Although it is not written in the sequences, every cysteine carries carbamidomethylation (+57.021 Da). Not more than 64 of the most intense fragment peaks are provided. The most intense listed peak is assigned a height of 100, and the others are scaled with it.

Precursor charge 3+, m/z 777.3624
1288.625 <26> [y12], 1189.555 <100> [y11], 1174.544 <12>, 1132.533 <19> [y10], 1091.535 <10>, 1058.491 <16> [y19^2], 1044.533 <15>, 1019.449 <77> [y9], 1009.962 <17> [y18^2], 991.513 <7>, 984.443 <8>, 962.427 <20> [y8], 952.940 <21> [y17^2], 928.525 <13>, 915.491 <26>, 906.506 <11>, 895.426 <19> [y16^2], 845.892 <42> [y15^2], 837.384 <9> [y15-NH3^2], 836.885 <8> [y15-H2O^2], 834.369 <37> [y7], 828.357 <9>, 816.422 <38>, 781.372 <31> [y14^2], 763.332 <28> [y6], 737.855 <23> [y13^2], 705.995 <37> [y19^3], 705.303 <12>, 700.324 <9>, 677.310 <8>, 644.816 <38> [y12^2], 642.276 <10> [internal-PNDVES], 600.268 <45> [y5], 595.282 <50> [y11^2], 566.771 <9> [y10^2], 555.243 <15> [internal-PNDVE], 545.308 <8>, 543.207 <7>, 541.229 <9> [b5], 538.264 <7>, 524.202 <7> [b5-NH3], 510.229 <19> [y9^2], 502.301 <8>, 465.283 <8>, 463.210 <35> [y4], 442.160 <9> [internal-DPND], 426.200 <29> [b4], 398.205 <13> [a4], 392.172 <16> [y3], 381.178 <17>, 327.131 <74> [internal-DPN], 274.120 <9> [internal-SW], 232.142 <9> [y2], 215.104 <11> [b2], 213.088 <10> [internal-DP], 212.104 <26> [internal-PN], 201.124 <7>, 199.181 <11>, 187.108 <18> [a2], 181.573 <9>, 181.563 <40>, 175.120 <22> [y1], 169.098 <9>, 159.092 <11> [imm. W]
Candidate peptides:
  VDPNDVESWVGLGQAYHACGR 0.99
Formula: C100H148N30O33S | Calculated mass: 2329.0546 Da | From protein: Superkiller protein 3 (SKI3, P17883) | Protein's organism: Saccharomyces cerevisiae | Observed mass: 2329.065 Da | Residues the ladder does not order: V1-D2

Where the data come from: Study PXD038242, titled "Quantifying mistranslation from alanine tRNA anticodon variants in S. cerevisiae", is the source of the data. The origin of the sample is Saccharomyces cerevisiae. Sample details: material: cells; medium: medium lacking leucine and uracil. Enzymatic digestion was performed using trypsin. MS2 spectra: HCD, acquired on Orbitrap Eclipse.